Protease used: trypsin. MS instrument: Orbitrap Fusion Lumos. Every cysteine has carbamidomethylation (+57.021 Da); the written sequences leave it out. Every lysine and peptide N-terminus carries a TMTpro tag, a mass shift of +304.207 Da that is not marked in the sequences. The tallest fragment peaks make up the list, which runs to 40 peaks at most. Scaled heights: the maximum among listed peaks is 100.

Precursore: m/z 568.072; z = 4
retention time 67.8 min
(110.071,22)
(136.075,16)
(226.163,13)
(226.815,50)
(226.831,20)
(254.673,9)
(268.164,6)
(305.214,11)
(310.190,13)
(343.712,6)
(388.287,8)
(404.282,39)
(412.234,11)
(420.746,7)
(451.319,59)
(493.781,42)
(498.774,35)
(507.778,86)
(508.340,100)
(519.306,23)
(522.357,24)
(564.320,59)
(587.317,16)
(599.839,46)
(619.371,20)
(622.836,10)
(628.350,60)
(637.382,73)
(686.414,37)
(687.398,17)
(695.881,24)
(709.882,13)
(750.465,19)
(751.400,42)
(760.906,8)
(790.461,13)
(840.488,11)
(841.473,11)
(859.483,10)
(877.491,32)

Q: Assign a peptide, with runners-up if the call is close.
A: VDIGTSHIAGYTLEGK, probability 99%

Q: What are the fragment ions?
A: {"immonium H": 110.071, "immonium Y": 136.075, "y1(2+)": 226.163, "y2(2+)": 254.673, "cleaved tag": 305.214, "y3-H2O(2+)": 310.190, "b1": 404.282, "y1": 451.319, "b7-H2O(2+)": 498.774, "b7(2+)": 507.778, "y2": 508.340, "b2": 519.306, "b8(2+)": 564.320, "b9(2+)": 599.839, "y3-H2O": 619.371, "b10(2+)": 628.350, "y3": 637.382, "b11(2+)": 709.882, "y4": 750.465, "b12-H2O(2+)": 751.400, "b5": 790.461, "b6-H2O": 859.483, "b6": 877.491}

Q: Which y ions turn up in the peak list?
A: y1, y2, y3 and y4.

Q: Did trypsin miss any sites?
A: No, none.

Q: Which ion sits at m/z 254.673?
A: The peak at m/z 254.673 is assigned to y2(2+), which represents the last 2 residues (GK), charge 2+.

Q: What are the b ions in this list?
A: b1, b2, b5, b6, b7, b8, b9, b10 and b11.